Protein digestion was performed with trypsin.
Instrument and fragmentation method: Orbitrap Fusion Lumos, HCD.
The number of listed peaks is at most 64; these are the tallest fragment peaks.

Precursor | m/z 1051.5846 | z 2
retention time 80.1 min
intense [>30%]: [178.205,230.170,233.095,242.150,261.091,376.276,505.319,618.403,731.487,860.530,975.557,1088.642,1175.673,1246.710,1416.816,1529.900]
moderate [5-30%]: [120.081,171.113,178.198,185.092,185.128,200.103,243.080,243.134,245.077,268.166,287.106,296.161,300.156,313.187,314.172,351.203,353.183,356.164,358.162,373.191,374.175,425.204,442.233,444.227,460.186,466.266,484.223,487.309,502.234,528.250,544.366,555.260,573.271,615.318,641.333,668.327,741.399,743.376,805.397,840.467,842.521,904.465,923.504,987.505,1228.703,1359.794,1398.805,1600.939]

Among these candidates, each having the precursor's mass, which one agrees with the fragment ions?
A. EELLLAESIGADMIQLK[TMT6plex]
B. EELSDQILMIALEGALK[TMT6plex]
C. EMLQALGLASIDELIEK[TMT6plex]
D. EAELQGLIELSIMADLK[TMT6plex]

The answer is C, EMLQALGLASIDELIEK[TMT6plex]. Tally of matched b and y ions: 1 for A, 1 for B, 18 for C and 1 for D.

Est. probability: 0.99
Annotated peaks: int. LG at 171.113, int. AL at 185.128, int. QA at 200.103, tag ion at 230.170, a2 at 233.095, int. LQ at 242.150, b2-H2O at 243.080, int. EL at 243.134, int. DE at 245.077, b2 at 261.091, int. LQA at 313.187, b3-H2O at 356.164, int. IDE at 358.162, int. MLQ at 373.191, b3 at 374.175, y1 at 376.276, int. MLQA at 444.227, b4-H2O at 484.223, y2-H2O at 487.309, b4 at 502.234, y2 at 505.319, b5-H2O at 555.260, b5 at 573.271, y3 at 618.403, y4 at 731.487, b7 at 743.376, y5-H2O at 842.521, y5 at 860.530, y6 at 975.557, y7 at 1088.642, y8 at 1175.673, y9-H2O at 1228.703, y9 at 1246.710, y10 at 1359.794, y11-H2O at 1398.805, y11 at 1416.816, y12 at 1529.900, y13 at 1600.939